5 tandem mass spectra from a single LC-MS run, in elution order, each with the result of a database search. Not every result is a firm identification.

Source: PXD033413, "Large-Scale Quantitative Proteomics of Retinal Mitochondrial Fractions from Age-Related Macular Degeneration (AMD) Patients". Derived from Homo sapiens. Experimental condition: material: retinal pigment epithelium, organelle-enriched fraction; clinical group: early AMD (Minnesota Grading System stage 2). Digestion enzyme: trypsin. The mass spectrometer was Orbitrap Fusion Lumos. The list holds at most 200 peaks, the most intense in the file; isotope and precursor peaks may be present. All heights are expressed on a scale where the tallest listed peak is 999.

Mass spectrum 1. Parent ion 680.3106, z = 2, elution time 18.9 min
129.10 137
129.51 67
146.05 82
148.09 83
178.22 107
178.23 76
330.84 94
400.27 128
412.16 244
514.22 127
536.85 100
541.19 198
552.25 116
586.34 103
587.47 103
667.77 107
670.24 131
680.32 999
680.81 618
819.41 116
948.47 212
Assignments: 819.41 is y7, 948.47 is y8 +E, 412.16 is b3 +(-17.03)-QYH, 541.19 is b4 +E, 670.24 is b5 +E, 129.10 is y1-H2O
Sequences that fit: {"(-17.03)-QYHEEKETGQK": "probable, 90%"}
Molecular formula: C58H86N16O22
Monoisotopic mass: 1358.6103 Da
Explained intensity: 26%
Bonds covered: 3 of 10
Taxon: Homo sapiens

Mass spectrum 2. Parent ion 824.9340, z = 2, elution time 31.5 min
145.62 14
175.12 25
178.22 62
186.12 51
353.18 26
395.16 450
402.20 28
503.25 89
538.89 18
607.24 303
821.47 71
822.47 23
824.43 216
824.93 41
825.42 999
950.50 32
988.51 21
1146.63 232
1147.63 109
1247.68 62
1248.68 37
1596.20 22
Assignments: 175.12 is y1 +R, 821.47 is y7, 1146.63 is y10 +PVE, 1247.68 is y11 +T, 402.20 is b4, 503.25 is b5 +T, 822.47 is y7 M+1, 1147.63 is y10 M+1, 1248.68 is y11 M+1
Sequences that fit: {"DTGKTPVEPEVAIHR": "probable, 90%"}
Molecular formula: C71H117N21O24
Monoisotopic mass: 1647.8580 Da
Explained intensity: 23%
Bonds covered: 4 of 14
Taxon: Homo sapiens

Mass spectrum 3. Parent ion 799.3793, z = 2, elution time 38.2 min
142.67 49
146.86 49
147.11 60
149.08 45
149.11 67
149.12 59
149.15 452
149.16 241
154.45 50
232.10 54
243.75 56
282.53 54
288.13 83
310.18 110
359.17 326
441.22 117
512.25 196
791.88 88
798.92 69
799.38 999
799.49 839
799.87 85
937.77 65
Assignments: none
Sequences that fit: no confident match

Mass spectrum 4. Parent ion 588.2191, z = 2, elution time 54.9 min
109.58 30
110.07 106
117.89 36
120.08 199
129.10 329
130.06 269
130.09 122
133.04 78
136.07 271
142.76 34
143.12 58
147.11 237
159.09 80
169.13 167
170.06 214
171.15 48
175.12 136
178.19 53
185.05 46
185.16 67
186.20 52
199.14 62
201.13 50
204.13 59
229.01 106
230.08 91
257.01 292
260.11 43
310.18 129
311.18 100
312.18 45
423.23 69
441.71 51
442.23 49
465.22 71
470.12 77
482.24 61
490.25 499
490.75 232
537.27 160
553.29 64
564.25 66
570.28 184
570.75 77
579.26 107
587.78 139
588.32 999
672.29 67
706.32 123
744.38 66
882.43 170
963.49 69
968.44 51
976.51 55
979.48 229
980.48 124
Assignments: none
Sequences that fit: no confident match

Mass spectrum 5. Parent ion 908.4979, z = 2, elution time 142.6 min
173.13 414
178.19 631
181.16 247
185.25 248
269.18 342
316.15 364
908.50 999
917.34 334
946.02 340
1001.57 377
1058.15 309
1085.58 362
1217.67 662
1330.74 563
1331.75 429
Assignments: 1001.57 is y9, 1217.67 is y11 +ES, 1330.74 is y12 +L, 316.15 is b3 +SLD, 173.13 is a2, 908.50 is precursor++, 1331.75 is y12 M+1
Sequences that fit: {"SLDGLLESDLTDLAILK": "probable, 90%"}
Molecular formula: C80H138N18O29
Monoisotopic mass: 1814.9877 Da
Explained intensity: 58%
Bonds covered: 4 of 16
Taxon: Homo sapiens